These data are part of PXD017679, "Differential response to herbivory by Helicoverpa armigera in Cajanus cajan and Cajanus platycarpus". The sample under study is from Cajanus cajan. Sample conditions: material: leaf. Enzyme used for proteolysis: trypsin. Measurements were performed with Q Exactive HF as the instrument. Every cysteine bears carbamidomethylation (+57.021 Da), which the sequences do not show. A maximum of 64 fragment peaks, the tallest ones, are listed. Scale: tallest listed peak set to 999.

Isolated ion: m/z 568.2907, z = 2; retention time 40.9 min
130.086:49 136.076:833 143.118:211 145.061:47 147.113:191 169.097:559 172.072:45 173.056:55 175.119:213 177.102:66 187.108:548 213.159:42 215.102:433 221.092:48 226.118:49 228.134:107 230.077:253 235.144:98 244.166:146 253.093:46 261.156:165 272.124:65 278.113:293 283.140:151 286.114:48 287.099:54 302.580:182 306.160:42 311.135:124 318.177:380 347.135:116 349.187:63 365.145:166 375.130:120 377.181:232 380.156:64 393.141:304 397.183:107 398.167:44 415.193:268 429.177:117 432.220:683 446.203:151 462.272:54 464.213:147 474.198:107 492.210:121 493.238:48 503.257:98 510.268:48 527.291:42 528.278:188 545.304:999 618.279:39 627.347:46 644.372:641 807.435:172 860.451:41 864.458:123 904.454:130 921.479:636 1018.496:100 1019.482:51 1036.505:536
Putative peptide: VDGGYVLNGNK, confident, 99%
Elemental formula: C49H78N14O17
Precursor error: -0.1 ppm
Bonds covered: 10 of 10
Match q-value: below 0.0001
Protein match: Isovaleryl-CoA dehydrogenase, mitochondrial (KK1_022114, A0A151TN61)
Protein positions: 173-183
Species: Cajanus cajan
Interpreted peaks: 545.304: y5, 136.076: Y immonium, 432.220: y4, 644.372: y6, 921.479: y9, 187.108: a2, 1036.505: y10, 215.102: b2, 318.177: y3, 393.141: internal DGGY, 278.113: internal GGY, 415.193: y4-NH3, 230.077: internal DGG, 377.181: internal GGYV, 147.113: y1, 528.278: y5-NH3, 807.435: y7, 261.156: y2, 464.213: a5, 904.454: y9-NH3, 311.135: b4-H2O, 864.458: y8, 492.210: b5, 228.134: internal LN, 474.198: b5-H2O, 1018.496: y10-H2O, 272.124: b3, 173.056: internal DG, 1019.482: y10-NH3, 130.086: y1-NH3, 221.092: internal GY, 286.114: internal NGN, 145.061: internal DG-CO, 627.347: y6-NH3, 172.072: internal NG, 213.159: internal VL